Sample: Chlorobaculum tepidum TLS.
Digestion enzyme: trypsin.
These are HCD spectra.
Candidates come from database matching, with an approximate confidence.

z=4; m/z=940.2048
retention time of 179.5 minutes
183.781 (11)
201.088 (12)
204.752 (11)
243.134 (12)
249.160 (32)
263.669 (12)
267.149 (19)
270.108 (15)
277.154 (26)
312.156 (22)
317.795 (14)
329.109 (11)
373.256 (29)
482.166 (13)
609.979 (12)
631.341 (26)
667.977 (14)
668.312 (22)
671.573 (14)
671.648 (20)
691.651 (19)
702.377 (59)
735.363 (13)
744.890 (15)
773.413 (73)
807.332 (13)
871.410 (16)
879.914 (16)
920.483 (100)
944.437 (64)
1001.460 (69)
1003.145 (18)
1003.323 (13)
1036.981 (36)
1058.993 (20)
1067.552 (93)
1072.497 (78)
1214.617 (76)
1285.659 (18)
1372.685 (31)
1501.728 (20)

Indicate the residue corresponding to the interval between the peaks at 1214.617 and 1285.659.
Peak-to-peak difference 71.042; matches alanine (A), residue mass 71.037.

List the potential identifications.
1. LYADSKGENIIHGSDSAENAAIESAFFFAAEEVVR - 99%

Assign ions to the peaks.
373.256 → y3
631.341 → y5
702.377 → y6
773.413 → y7
920.483 → y8
1067.552 → y9
1214.617 → y10
1285.659 → y11
1372.685 → y12
1501.728 → y13
277.154 → b2
735.363 → b7
879.914 → b17^2
944.437 → b18^2
1001.460 → b19^2
667.977 → b19^3
1036.981 → b20^2
691.651 → b20^3
1072.497 → b21^2
871.410 → b17-NH3^2
249.160 → a2
201.088 → internal AE
243.134 → internal IE
668.312 → b19^3 13C

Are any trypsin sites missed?
1, located after K6.